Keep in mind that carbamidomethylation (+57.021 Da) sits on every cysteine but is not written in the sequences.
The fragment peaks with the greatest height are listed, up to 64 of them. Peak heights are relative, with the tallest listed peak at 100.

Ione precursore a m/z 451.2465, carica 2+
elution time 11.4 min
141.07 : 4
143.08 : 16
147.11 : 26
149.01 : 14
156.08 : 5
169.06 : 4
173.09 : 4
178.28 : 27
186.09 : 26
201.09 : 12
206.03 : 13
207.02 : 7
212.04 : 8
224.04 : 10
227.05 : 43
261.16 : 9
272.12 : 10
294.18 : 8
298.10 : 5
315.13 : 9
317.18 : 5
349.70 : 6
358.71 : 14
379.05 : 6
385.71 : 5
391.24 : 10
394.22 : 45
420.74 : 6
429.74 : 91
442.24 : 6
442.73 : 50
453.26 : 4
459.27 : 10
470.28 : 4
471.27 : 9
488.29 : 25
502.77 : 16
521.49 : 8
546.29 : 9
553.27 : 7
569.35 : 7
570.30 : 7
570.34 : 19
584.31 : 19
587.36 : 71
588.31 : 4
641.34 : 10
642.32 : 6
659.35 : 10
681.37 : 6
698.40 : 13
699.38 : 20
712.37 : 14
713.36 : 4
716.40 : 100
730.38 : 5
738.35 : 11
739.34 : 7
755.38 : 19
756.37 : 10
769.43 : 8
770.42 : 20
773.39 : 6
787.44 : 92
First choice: [Carbamyl]-AAEVRANK
Probability correct: 90%
Mods: carbamylation on the N-terminus; Chemical formula: C36H64N14O13; Calculated monoisotopic mass: 900.4777 Da; Precursor mass error: +0.8 ppm; Intensity explained: 61%; Bonds covered: 7 of 7; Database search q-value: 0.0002; Stretches of unproven order: none
Peak labels:
147.11: y1
173.09: internal AE-CO
186.09: b2
201.09: internal AE
261.16: y2
294.18: y5²⁺
315.13: b3
349.70: y6-H2O²⁺
358.71: y6²⁺
385.71: y7-NH3²⁺
394.22: y7²⁺
442.24: parent-H2O²⁺
442.73: parent-NH3²⁺
470.28: y4-H2O
471.27: y4-NH3
488.29: y4
553.27: b5-NH3
570.30: b5
570.34: y5-NH3
587.36: y5
641.34: b6
698.40: y6-H2O
699.38: y6-NH3
716.40: y6
738.35: b7-NH3
755.38: b7
769.43: y7-H2O
770.42: y7-NH3
787.44: y7

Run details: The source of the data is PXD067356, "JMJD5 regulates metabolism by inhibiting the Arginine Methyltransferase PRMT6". The study covers Homo sapiens and Mus musculus. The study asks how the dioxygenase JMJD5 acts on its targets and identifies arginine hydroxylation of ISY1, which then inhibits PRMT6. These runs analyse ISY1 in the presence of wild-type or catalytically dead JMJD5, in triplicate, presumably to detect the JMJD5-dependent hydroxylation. Sample details: genotype: JMJD5 wild type. Proteins were cut into peptides with trypsin. Fragment spectra were generated by HCD and measured on Orbitrap Fusion Lumos.